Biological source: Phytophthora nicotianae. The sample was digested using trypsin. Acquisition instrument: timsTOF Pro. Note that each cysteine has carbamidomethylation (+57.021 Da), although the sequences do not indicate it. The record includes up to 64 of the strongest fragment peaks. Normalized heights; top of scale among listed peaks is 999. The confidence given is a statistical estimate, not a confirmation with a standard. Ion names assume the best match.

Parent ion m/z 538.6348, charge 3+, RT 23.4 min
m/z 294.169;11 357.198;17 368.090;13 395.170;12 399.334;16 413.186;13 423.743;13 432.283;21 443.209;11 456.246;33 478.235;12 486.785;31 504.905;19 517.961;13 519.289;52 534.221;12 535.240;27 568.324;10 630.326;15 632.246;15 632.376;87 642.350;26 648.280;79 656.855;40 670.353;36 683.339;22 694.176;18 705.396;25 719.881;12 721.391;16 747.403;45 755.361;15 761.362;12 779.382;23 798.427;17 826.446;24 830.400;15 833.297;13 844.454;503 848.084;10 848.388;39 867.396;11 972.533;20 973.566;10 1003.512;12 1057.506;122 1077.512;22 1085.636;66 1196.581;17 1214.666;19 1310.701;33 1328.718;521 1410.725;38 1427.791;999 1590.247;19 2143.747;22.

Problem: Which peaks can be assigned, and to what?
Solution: 519.289 is y5, 632.376 is y6, 747.403 is y7, 844.454 is y8, 486.785 is y9²⁺, 1085.636 is y10, 1214.666 is y11, 1328.718 is y12, 1427.791 is y13, 642.350 is b6, 826.446 is y8-H2O, 1310.701 is y12-H2O, 705.396 is y13-H2O²⁺, 456.246 is int(VNEL)

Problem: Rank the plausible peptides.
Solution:
1. SVVNELKPDISGTVR (secure, 99%)

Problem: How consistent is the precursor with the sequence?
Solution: The m/z should be 538.6334 in theory, so the error is +2.6 ppm.

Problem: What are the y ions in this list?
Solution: y5, y6, y7, y8, y9, y10, y11, y12 and y13.

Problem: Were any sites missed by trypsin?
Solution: Count: 0.